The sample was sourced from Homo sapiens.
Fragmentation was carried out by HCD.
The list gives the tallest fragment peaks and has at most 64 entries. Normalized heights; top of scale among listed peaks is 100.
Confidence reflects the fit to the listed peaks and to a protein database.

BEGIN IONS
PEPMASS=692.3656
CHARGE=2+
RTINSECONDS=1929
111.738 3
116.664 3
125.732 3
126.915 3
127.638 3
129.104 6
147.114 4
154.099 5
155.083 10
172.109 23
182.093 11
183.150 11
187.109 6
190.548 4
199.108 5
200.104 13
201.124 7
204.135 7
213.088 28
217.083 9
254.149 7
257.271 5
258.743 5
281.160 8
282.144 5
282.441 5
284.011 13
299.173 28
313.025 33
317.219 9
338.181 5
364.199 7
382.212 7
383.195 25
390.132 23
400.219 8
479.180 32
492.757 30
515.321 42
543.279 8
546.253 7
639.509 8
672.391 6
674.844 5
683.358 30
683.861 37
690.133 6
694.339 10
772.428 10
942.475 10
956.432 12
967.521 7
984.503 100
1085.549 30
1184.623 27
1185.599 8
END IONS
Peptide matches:
1. QAVTPDEQPTLGK (confidence 99%)
Mods: none | Formula: C59H98N16O22 | Theoretical neutral mass: 1382.7042 Da | Cleavages seen: 8 of 12 | Protein's organism: Homo sapiens | Measured neutral mass: 1382.717 Da | Stretches of unproven order: Q1-A2, P5-D6, E7-Q8, P9-T10
Peaks accounted for:
* 147.114 = y1
* 204.135 = y2
* 317.219 = y3
* 515.321 = y5
* 772.428 = y7
* 984.503 = y9
* 492.757 = y9²⁺
* 1085.549 = y10
* 543.279 = y10²⁺
* 1184.623 = y11
* 200.104 = b2
* 299.173 = b3
* 400.219 = b4
* 129.104 = y1-H2O
* 187.109 = y2-NH3
* 182.093 = b2-H2O
* 281.160 = b3-H2O
* 282.144 = b3-NH3
* 382.212 = b4-H2O
* 383.195 = b4-NH3
* 172.109 = a2
* 683.358 = precursor-H2O²⁺
* 199.108 = int(TP)
* 201.124 = int(VT)
* 213.088 = int(PD)
* 683.861 = precursor-H2O²⁺+i